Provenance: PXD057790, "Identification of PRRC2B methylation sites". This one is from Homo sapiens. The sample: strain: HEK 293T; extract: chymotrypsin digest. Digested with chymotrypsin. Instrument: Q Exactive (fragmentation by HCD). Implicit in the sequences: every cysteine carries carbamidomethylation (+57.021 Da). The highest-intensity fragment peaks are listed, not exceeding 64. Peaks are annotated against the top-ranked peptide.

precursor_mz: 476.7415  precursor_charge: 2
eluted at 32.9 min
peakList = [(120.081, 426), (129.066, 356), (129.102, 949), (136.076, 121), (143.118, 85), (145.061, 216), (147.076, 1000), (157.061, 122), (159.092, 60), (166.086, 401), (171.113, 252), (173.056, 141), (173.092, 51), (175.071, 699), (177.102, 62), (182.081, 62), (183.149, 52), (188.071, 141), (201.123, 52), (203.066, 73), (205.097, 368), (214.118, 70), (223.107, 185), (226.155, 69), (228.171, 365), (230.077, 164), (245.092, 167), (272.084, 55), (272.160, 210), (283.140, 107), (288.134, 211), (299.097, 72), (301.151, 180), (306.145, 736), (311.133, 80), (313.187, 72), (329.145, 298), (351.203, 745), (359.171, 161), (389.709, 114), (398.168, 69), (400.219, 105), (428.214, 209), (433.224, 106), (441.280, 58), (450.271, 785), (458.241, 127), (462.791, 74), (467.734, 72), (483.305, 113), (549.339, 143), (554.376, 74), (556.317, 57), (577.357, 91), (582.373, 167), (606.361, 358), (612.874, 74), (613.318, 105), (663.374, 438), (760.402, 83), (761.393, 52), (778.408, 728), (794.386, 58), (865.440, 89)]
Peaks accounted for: a2 at 147.076 | y4 at 450.271 | y3 at 351.203 | y8 at 778.408 | b2 at 175.071 | immonium F at 120.081 | y1 at 166.086 | y2-H2O at 205.097 | internal-VK at 228.171 | y6 at 606.361 | internal-N(deam)GGV at 329.145 | internal-N(deam)G-CO at 145.061 | y2 at 223.107 | internal-N(deam)GG at 230.077 | y5 at 549.339 | internal-N(deam)G at 173.056 | b2-H2O at 157.061 | y8++ at 389.709 | y9++ at 433.224 | y9 at 865.440 | internal-SN(deam) at 203.066 | p-H2O++ at 467.734 | internal-GGVV at 313.187 | internal-GGV at 214.118 | b3-H2O at 272.084
Call: SSN(deam)GGVVKGF (prob. 0.99)
Molecular formula: C41H65N11O15
Explained intensity: 56%
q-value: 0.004
Protein: Polypyrimidine tract-binding protein 1 (PTBP1, P26599)
Location: 501-510
Measured neutral mass: 951.468 Da
Residues whose order the peaks leave open: N3-G4